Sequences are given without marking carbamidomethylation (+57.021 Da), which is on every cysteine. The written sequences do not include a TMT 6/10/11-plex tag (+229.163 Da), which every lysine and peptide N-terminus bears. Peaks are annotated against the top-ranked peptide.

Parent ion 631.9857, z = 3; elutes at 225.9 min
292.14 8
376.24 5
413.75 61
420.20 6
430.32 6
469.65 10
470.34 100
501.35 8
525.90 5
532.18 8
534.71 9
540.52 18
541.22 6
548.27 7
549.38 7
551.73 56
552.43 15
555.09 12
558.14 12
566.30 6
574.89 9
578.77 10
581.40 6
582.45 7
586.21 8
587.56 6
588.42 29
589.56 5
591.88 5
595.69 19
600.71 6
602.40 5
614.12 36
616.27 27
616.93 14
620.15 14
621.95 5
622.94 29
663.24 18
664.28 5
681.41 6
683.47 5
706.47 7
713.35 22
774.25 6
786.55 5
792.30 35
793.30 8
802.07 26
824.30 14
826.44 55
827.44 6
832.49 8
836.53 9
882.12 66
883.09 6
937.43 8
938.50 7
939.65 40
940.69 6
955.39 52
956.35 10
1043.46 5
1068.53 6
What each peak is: 292.14 -> y2 | 420.20 -> y3 | 548.27 -> y4 | 663.24 -> y5 | 792.30 -> y6 | 955.39 -> y7 | 1068.53 -> y8 | 430.32 -> b2 | 713.35 -> b5 | 826.44 -> b6 | 413.75 -> b6²⁺ | 939.65 -> b7 | 470.34 -> b7²⁺ | 551.73 -> b8²⁺ | 616.27 -> b9²⁺ | 802.07 -> b12²⁺ | 882.12 -> b13²⁺ | 774.25 -> y6-H2O | 664.28 -> y5 M+1 | 793.30 -> y6 M+1 | 827.44 -> b6 M+1 | 940.69 -> b7 M+1 | 956.35 -> y7 M+1
Possible sequences:
  SLPADILYEDQQCL: secure, 99%
Mods: only the fixed ones
Chemical formula: C80[13C]4H133N18[15N]O28S
Calculated monoisotopic mass: 1892.9393 Da
Mass error: -2.1 ppm
Backbone bonds with an ion: 10 of 13
Precursor neutral mass: 1892.935 Da

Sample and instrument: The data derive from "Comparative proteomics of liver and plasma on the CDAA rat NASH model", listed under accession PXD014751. Species: Rattus norvegicus. Sample details: strain: Han Wistar (RjHan:WI); time: 12 weeks on diet; diet: CDAA and CSAA animals mixed in one TMT plex. Digestion enzyme: trypsin. Fragment spectra were generated by CID and measured on Orbitrap Fusion Lumos. The fragment scans are low resolution (about ±0.5 m/z).